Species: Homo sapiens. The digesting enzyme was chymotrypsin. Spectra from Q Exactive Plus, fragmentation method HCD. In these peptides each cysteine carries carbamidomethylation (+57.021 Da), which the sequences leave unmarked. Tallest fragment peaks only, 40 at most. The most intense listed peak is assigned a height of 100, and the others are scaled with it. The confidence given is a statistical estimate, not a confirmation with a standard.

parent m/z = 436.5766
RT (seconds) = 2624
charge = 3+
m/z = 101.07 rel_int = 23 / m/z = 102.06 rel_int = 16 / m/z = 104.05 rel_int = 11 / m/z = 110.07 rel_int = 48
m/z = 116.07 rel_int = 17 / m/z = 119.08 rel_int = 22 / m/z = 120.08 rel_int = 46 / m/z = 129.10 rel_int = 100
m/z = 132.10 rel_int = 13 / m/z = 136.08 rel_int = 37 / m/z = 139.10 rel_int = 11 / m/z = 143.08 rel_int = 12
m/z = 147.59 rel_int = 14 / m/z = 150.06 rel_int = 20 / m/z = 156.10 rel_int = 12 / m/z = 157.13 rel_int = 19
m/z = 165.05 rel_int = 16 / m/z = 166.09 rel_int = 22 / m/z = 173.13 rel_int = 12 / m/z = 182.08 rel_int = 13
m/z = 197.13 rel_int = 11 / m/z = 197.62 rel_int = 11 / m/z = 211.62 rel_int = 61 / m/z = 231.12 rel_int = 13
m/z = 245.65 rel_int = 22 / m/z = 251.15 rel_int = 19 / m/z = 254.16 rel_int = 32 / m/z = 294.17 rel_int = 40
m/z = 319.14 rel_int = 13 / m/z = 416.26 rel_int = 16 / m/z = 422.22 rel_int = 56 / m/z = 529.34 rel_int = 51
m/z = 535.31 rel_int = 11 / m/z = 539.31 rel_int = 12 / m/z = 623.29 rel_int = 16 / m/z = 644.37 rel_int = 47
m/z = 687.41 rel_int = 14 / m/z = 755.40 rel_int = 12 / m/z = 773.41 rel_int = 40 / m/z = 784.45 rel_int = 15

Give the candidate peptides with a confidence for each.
{"RHQLEDLRQL": "99%"}

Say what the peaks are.
b3²⁺: 211.62
b3: 422.22
y4: 529.34
imm(H): 110.07
y5: 644.37
y6: 773.41
b2: 294.17
imm(Q): 101.07
imm(E): 102.06
y3: 416.26
b2²⁺: 147.59
y1: 132.10
y6-H2O: 755.40
b4: 535.31